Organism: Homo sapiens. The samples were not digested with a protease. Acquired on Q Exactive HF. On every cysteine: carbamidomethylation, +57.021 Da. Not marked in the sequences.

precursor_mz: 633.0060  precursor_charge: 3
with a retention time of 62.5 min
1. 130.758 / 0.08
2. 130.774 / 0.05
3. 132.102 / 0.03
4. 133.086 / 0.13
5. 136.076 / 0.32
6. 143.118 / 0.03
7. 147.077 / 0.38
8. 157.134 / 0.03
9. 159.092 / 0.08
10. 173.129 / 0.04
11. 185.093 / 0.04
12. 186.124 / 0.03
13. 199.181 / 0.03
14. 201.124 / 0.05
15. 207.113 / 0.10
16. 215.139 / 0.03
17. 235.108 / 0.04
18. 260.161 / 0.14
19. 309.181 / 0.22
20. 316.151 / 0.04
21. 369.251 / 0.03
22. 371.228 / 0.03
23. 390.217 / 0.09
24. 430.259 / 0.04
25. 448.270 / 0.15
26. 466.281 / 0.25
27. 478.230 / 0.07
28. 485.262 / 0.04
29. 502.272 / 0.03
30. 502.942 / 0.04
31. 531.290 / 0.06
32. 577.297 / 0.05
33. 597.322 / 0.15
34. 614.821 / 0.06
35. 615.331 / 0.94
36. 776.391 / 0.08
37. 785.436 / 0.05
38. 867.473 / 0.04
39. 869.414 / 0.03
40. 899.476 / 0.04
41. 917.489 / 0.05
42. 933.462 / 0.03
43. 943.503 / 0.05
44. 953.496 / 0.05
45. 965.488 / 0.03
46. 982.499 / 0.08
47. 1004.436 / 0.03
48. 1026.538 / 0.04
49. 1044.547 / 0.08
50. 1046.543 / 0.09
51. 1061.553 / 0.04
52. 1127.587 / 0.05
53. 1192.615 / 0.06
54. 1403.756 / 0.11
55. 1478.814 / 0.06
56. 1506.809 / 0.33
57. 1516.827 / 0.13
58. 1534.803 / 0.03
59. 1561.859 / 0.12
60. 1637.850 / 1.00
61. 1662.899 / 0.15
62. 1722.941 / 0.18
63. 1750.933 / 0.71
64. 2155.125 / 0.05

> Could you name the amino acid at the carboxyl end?
Glutamine, i.e. Q.

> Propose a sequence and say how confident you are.
YAKDVKFGADARALMLQ - 0.99

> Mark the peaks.
147.077,y1
260.161,y2
917.489,y8
1192.615,y11
1534.803,y14
1662.899,y15
867.473,y16²⁺
235.108,b2
478.230,b4
577.297,b5
1506.809,b14
1637.850,b15
1750.933,b16
785.436,y7-NH3
899.476,y8-H2O
207.113,a2
1478.814,a14
1722.941,a16
136.076,immonium Y

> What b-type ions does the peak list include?
b2, b4, b5, b14, b15 and b16.

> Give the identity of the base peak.
m/z 1637.850 is labelled b15, which refers to the first 15 residues (YAKDVKFGADARALM), charge 1+.

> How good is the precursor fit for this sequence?
The m/z calculates to 633.0049, so the error is +1.8 ppm.